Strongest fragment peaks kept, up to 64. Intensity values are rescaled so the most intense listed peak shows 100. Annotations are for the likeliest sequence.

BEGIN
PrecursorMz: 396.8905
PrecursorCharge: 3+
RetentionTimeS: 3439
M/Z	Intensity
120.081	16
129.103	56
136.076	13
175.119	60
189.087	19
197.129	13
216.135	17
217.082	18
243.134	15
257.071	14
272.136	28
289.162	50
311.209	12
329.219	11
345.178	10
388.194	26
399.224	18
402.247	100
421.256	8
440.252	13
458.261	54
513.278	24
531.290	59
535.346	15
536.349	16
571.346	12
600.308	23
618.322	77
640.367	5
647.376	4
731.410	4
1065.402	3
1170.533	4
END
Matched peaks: {"y1": 175.119, "y2": 289.162, "y3": 402.247, "y4": 531.290, "y5": 618.322, "y6": 731.410, "b2": 216.135, "b3": 329.219, "b4": 458.261, "b5": 571.346, "y2-NH3": 272.136, "y4-H2O": 513.278, "y5-H2O": 600.308, "b3-H2O": 311.209, "b4-H2O": 440.252, "b6-H2O": 640.367, "internal SE-CO": 189.087, "internal SE": 217.082, "internal IE": 243.134}
Rank 1: SKIEISELNR
Conf.: very high
Elemental formula: C50H89N15O18
Theoretical neutral mass: 1187.6510 Da
Bonds covered: 8 of 9
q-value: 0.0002
Protein: Keratin, type II cytoskeletal 1 (KRT1, P04264)
Location: 394-403
Organism: Homo sapiens
Cleavage: one end was not made by the enzyme
Order taken from the database: S1-K2

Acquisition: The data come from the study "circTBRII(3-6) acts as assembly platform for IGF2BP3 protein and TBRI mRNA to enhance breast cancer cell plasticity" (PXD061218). Organism of origin: Homo sapiens. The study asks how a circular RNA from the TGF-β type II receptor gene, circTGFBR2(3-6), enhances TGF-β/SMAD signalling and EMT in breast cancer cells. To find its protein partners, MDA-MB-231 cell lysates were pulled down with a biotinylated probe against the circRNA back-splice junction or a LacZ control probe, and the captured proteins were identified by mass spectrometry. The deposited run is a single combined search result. Recorded for this sample: strain: MDA-MB-231; material: cell lysate; extract: RNA pull-down with biotinylated antisense probe, on-bead tryptic digest. Digestion enzyme: trypsin. Instrument and fragmentation method: Orbitrap Exploris 480, HCD.